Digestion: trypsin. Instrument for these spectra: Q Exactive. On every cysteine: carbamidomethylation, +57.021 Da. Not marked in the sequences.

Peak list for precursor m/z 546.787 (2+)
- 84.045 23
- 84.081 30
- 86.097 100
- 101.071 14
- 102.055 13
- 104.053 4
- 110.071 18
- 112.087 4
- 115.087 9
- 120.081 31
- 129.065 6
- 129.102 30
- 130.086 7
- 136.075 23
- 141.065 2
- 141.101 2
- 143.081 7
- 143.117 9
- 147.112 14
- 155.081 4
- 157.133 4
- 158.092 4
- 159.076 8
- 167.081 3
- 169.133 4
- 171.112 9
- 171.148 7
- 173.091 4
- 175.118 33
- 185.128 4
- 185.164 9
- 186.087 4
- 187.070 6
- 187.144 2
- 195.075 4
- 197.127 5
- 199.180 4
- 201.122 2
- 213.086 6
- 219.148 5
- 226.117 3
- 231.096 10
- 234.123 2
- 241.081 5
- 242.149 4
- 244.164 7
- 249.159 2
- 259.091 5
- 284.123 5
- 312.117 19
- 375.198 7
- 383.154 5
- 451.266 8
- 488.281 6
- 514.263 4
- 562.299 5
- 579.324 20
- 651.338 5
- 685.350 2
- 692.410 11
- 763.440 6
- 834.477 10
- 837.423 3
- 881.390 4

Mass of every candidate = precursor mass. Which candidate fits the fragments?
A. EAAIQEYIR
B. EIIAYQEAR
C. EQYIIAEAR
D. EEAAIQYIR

D fits best. The matched b and y ions number 2 for A, 2 for B, 2 for C and 7 for D.

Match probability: 99%
Interpreted peaks: imm(L/I) (86.10); y1 (175.12); imm(Y) (136.08); imm(E-H2O) (84.05); y4 (579.32); b3-H2O (312.12); imm(Q) (101.07); a1 (102.06); y5 (692.41); y7 (834.48); a2 (231.10); internal AA-CO (115.09); y3 (451.27); internal AA (143.08); y6 (763.44); b2-H2O (241.08); b2 (259.09); y4-NH3 (562.30); b4-H2O (383.15); internal AI-CO (157.13); internal AI (185.13); internal IQ (242.15); y1-NH3 (158.09); imm(R-NH3) (112.09)